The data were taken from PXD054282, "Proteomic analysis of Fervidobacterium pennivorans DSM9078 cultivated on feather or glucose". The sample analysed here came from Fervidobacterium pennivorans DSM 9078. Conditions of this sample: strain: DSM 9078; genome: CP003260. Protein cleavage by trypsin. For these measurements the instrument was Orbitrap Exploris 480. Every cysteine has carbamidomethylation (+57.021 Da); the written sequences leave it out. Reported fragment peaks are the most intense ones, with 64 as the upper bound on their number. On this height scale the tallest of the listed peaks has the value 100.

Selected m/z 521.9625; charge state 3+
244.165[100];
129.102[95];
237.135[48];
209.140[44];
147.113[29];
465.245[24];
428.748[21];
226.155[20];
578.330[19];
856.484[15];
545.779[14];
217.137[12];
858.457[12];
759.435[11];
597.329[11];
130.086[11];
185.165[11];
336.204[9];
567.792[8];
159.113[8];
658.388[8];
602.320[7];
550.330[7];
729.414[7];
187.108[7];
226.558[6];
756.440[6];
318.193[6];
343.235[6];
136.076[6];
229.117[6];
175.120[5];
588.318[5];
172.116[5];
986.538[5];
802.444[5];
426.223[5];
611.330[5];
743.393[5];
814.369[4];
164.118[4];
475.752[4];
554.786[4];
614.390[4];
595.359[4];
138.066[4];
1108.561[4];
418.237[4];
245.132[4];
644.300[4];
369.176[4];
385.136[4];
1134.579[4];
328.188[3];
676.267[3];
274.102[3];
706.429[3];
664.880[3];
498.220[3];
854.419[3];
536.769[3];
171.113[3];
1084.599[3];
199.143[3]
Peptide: HVVEIKEDGTIVPK
Confidence: confident
Monoisotopic mass: 1562.8668 Da; Precursor error: -0.7 ppm; Cleavages seen: 11 of 13; Precursor neutral mass: 1562.866 Da; Residues the ladder does not order: H1-V2, G9-T10
Ions assigned: 244.165 y2, 129.102 y1-H2O, 237.135 b2, 209.140 a2, 147.113 y1, 465.245 b4, 226.155 y2-H2O, 578.330 b5, 545.779 b10-H2O 2+, 858.457 y8, 130.086 y1-NH3, 336.204 b3, 602.320 b11-H2O 2+, 729.414 y7, 318.193 b3-H2O, 343.235 y3, 229.117 int VE, 611.330 b11 2+, 475.752 b8 2+, 554.786 b10 2+, 614.390 y6, 1108.561 b10, 418.237 b7 2+, 328.188 int VVE, 274.102 int DGT, 706.429 b6, 199.143 int VV